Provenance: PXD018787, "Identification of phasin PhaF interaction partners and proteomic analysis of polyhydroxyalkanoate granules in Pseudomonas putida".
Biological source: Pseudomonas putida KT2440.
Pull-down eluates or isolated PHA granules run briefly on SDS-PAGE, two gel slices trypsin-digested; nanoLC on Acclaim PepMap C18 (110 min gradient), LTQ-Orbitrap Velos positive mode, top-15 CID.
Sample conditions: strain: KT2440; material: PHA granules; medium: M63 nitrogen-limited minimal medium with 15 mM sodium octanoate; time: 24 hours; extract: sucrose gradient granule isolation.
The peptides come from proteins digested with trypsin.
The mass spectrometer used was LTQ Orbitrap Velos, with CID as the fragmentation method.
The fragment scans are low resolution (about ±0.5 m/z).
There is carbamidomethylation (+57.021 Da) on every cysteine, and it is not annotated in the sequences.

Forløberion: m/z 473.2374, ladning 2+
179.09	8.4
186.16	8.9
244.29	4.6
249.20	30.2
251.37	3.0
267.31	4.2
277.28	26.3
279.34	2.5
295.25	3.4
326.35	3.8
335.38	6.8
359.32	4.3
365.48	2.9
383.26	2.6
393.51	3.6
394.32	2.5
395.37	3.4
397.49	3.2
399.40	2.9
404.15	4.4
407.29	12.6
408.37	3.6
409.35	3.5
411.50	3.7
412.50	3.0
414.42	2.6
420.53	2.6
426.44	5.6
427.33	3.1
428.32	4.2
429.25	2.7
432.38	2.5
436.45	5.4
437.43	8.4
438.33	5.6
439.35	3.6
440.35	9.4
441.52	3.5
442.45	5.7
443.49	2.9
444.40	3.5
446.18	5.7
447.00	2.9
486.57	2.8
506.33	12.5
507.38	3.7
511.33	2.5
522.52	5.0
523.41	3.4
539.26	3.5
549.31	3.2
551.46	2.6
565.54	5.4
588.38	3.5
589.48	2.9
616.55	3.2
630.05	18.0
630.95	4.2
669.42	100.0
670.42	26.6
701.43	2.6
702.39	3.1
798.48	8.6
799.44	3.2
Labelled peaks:
y2+ +PK	244.29
y3+ +Y	407.29
y4+ +V	506.33
y5+ +Y	669.42
y6+ +E	798.48
b2+ +FE	277.28
b3+ +Y	440.35
b4+ +V	539.26
b5+ +Y	702.39
b6+ +P	799.44
a2+	249.20
y3+ isotope	408.37
b3+ isotope	441.52
y4+ isotope	507.38
y5+ isotope	670.42
Sequences that fit:
#1 FEYVYPK	99%
PTMs: none
Molecular formula: C48H64N8O12
Share of listed intensity explained: 55%
Source protein: Acetolactate synthase (ilvI, Q88DY8)
Observed mass: 944.460 Da
Residues the ladder does not order: none